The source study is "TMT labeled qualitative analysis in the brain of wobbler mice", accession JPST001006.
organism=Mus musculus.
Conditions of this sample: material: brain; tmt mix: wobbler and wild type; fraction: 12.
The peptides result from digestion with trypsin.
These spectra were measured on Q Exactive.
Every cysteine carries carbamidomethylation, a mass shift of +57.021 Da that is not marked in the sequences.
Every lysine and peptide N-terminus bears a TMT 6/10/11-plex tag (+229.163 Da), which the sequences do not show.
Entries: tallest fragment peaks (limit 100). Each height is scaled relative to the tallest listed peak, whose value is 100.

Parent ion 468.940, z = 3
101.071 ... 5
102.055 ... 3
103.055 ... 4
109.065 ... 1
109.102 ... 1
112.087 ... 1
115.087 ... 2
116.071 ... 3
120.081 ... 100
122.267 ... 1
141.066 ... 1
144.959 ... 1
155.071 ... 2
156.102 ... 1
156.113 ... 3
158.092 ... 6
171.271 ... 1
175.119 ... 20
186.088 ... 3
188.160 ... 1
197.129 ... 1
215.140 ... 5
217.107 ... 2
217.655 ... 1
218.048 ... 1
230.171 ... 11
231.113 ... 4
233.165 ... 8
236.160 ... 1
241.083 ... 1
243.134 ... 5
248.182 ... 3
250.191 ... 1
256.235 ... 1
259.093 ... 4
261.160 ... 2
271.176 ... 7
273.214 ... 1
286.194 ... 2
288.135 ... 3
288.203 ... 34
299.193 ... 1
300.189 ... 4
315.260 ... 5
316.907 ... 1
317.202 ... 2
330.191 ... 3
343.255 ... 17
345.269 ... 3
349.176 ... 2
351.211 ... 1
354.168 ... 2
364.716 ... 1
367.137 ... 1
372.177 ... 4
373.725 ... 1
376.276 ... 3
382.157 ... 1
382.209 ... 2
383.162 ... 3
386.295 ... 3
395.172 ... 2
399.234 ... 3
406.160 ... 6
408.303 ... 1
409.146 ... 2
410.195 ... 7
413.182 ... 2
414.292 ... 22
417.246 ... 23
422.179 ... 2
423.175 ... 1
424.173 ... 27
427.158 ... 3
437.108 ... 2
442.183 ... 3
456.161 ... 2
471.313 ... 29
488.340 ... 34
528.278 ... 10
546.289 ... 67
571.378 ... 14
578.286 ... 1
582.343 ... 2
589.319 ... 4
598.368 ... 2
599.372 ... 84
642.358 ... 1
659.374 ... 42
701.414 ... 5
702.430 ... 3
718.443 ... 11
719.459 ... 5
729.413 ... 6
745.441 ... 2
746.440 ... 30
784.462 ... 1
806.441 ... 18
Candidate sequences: {"LAGQFLEELR": "very high"}
Formula: C61[13C]4H106N15[15N]O18
Calculated monoisotopic mass: 1403.7976 Da
Matched intensity: 76%
Source protein: Myelin-oligodendrocyte glycoprotein (Mog, Q61885)
Position in protein: 234-243
Taxon: Mus musculus
Stretches of unproven order: none
Fragment matches: 101.071 (imm Q), 102.055 (imm E), 112.087 (imm R-NH3), 120.081 (imm F), 158.092 (y1-NH3), 175.119 (y1), 186.088 (internal-GQ), 215.140 (internal-LE-CO), 230.171 (whole tag), 233.165 (internal-FL-CO), 241.083 (internal-EE-H2O), 243.134 (internal-LE), 259.093 (internal-EE), 261.160 (internal-FL), 271.176 (y2-NH3), 288.203 (y2), 315.260 (a1), 330.191 (y5²⁺), 343.255 (b1), 354.168 (internal-LEE-H2O), 372.177 (internal-LEE), 386.295 (a2), 399.234 (y3-H2O), 414.292 (b2), 417.246 (y3), 471.313 (b3), 528.278 (y4-H2O), 546.289 (y4), 571.378 (a4), 582.343 (b4-NH3), 599.372 (b4), 659.374 (y5), 718.443 (a5), 729.413 (b5-NH3), 746.440 (b5), 806.441 (y6)